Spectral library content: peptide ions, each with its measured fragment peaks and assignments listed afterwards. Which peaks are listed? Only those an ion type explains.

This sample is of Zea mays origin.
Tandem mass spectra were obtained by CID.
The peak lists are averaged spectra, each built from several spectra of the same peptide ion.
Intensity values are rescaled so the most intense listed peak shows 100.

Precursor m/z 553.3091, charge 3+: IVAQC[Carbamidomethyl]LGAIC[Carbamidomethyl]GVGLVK
246.179	5	y2
412.250	8	b4
416.281	14	y4
572.367	40	y6
685.362	6	b6
725.353	8	b7-NH3
732.397	100	y7
742.379	21	b7
813.417	24	b8
845.482	20	y8
916.516	9	y9
973.538	23	y10
1246.658	4	y12
Confidence: almost certain

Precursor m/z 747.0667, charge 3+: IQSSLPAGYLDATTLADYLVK
242.145	19	b2
398.198	26	b4-H2O
416.207	23	b4
501.292	21	a5
511.281	33	b5-H2O
522.318	17	y4
529.290	55	b5
617.284	61	PAGYLD internal
637.345	31	y5
697.376	15	b7
708.382	100	y6
736.382	22	b8-H2O
754.399	69	b8
821.465	75	y7
846.938	21	y16-H2O 2+
855.938	22	y16 2+
856.439	30	y16 2+ iso1
899.450	21	b9-H2O
917.459	46	b9
922.511	73	y8
1023.560	56	y9
1094.594	30	y10
1209.623	38	y11
Confidence: almost certain

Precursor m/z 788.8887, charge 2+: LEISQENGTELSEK
373.186	18	y7-H2O 2+
443.238	30	b4
571.294	38	b5
602.270	18	y11-H2O 2+
605.309	34	y5
611.275	47	y11 2+
659.303	71	y12-NH3 2+
667.812	86	y12 2+
700.335	58	b6
763.374	42	y7
780.361	63	prec-NH3 2+
814.387	20	b7
877.404	80	y8
1006.456	100	y9
1221.543	72	y11
Confidence: almost certain

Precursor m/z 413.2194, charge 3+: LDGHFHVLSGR
232.137	9	y2
302.138	13	y3-NH3
310.109	31	DGH internal
319.169	21	y3
432.247	44	y4
457.169	18	DGHF internal
467.742	6	y8-H2O 2+
476.743	9	y8 2+
479.201	9	GHFH internal
505.264	7	y9 2+
531.315	86	y5
553.778	11	y10-H2O 2+
554.270	11	y10-NH3 2+
554.764	5	y10-NH3 2+ iso1
562.772	19	y10 2+
570.260	15	b5
650.356	9	y6-H2O
651.339	7	y6-NH3
668.373	100	y6
679.322	11	a6
707.325	8	b6
815.440	58	y7
Confidence: almost certain